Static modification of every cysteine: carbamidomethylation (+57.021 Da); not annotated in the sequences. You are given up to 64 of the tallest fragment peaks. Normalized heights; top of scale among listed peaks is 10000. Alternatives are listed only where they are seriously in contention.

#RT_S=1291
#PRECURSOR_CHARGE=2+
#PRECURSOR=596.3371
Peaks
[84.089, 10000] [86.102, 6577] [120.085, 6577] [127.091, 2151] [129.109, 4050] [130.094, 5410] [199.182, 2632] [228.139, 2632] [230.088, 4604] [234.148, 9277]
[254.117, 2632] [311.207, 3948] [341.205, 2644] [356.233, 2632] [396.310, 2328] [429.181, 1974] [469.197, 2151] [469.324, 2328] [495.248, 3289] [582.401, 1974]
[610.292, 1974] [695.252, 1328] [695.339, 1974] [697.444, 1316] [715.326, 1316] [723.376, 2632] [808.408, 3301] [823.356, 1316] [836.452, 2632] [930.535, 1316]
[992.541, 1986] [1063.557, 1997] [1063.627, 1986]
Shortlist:
#1 KGGLILDNFSK, very strong, 99%
Modified residues: none
Chemical formula: C54H90N14O16
Theoretical neutral mass: 1190.6659 Da
Precursor mass error: -5.3 ppm
Intensity explained: 37%
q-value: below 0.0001
Precursor neutral mass: 1190.660 Da
Annotated peaks: {"234.148": "y2", "495.248": "y4", "610.292": "y5", "723.376": "y6", "836.452": "y7", "1063.557": "y10", "356.233": "b4", "469.324": "b5", "582.401": "b6", "697.444": "b7", "228.139": "internal GGL", "120.085": "imm. F"}

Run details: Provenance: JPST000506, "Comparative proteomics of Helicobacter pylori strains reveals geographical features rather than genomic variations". Recorded for this sample: organism: Helicobacter pylori. The sample was digested using trypsin.